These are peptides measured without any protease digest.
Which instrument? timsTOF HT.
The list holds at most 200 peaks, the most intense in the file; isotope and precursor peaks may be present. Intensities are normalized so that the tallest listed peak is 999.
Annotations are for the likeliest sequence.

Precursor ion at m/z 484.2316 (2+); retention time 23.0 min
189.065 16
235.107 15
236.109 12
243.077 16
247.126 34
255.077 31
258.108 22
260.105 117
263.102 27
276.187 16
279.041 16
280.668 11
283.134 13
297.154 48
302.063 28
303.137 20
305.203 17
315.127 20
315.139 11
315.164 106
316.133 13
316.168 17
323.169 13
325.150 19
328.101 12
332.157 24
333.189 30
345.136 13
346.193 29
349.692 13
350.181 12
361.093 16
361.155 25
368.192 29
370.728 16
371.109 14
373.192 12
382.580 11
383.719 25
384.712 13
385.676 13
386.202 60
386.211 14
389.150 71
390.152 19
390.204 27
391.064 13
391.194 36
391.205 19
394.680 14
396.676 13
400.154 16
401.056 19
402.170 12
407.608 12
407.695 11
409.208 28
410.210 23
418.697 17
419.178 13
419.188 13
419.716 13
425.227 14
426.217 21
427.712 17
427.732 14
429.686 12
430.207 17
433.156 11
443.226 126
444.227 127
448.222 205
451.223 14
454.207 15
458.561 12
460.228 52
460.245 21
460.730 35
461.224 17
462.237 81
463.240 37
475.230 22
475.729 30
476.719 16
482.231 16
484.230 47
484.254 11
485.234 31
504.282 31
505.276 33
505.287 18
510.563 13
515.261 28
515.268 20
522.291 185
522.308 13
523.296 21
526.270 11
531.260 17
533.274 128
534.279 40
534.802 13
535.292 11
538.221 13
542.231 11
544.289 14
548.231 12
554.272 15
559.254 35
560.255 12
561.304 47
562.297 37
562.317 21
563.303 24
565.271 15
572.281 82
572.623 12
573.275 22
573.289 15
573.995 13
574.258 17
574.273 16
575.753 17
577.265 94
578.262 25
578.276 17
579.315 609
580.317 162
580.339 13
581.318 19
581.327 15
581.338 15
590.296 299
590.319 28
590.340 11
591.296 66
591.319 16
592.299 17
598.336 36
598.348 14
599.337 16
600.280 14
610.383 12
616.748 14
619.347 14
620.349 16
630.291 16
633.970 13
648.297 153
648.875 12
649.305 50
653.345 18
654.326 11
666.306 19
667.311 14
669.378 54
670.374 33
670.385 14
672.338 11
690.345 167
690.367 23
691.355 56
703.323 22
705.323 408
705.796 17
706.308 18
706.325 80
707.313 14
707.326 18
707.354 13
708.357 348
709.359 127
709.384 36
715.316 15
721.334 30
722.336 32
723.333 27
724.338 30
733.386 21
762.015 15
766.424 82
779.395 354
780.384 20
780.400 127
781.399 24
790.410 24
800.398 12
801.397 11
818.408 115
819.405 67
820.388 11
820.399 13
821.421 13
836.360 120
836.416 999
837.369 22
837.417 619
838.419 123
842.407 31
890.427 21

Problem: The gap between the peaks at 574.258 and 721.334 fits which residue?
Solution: A gap of 147.076 fits phenylalanine (F), residue mass 147.068.

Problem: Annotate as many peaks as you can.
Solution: 247.126 y2, 522.291 y4, 579.315 y5, 708.357 y6, 779.395 y7, 390.204 y7^2+, 836.416 y8, 260.105 b3, 389.150 b4, 574.258 b6, 721.334 b7, 836.360 b8, 504.282 y4-H2O, 561.304 y5-H2O, 690.345 y6-H2O, 818.408 y8-H2O, 703.323 b7-H2O, 361.155 a4, 475.230 p-H2O^2+, 484.230 p^2+, 235.107 internal FD-CO, 258.108 internal GAE, 263.102 internal FD, 297.154 internal EGK-H2O, 315.127 internal GAEG, 315.164 internal EGK, 386.202 internal AEGK, 448.222 internal GKFD, 462.237 internal EGKF, 316.168 internal EGK isotope, 390.152 b4 isotope, 463.240 internal EGKF isotope, 505.287 y4-H2O isotope, 523.296 y4 isotope, 580.317 y5 isotope, 581.318 y5 2nd isotope, 691.355 y6-H2O isotope, 709.359 y6 isotope, 780.400 y7 isotope, 781.399 y7 2nd isotope, 819.405 y8-H2O isotope, 837.369 b8 isotope, 837.417 y8 isotope, 838.419 y8 2nd isotope

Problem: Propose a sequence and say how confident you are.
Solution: MGAEGKFDL
Probability correct: 99%
Alternative assignments: n/a

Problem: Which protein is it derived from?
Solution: E3 ubiquitin-protein ligase HECTD1 (Hectd1, Q69ZR2), residues 1329 to 1337.

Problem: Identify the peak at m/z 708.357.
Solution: Ion: y6. m/z: 708.357. Corresponds to the last 6 residues (EGKFDL), charge 1+.

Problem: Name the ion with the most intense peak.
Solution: The peak at m/z 836.416 is y8: the last 8 residues (GAEGKFDL), charge 1+.